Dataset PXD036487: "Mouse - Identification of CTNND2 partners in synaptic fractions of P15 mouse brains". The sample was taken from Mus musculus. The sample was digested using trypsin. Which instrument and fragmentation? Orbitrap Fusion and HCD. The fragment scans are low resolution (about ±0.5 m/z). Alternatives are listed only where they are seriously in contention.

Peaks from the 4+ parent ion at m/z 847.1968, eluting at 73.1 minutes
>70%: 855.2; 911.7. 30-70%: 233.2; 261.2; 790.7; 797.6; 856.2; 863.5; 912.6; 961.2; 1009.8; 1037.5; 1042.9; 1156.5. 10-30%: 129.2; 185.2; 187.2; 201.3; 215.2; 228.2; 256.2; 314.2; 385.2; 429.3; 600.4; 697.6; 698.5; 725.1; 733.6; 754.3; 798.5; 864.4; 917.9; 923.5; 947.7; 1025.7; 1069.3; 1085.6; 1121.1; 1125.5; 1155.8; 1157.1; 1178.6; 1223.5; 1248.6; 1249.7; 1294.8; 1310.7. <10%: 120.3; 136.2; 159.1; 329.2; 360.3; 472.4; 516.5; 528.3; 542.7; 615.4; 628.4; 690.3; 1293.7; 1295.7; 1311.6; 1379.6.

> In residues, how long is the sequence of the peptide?
The peptide has 31 residues.

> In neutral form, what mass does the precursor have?
Neutral mass = 4 × (m/z − 1.00728) = 3384.758 Da.

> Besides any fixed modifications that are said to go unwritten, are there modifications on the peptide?
Modifications to report: none.

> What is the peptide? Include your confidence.
FLVSVSKENSSASEVLDSLSQSVHVKPENLR [0.99]

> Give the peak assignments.
233.2,a2
261.2,b2
360.3,b3
385.2,y3-NH3
429.3,b4-H2O
528.3,b5-H2O
615.4,b6-H2O
628.4,y5
697.6,y12²⁺
797.6,y14²⁺
855.2,y15²⁺
911.7,y16²⁺
947.7,y26³⁺
961.2,y17²⁺
1009.8,y28³⁺
1025.7,y18²⁺
1042.9,y29³⁺
1069.3,y19²⁺
1178.6,y10 or b11
1248.6,y23²⁺
1249.7,b12
1379.6,b26²⁺

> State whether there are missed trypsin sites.
Count: 1. Location: after K7.

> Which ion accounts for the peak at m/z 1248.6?
The signal at m/z 1248.6 corresponds to y23²⁺, namely the last 23 residues (NSSASEVLDSLSQSVHVKPENLR), charge 2+.

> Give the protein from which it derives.
Ubiquitin carboxyl-terminal hydrolase 19 (Usp19, Q3UJD6), residues 741 to 771.

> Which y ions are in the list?
y5, y12, y14, y15, y16, y17, y18, y19, y23, y26, y28 and y29.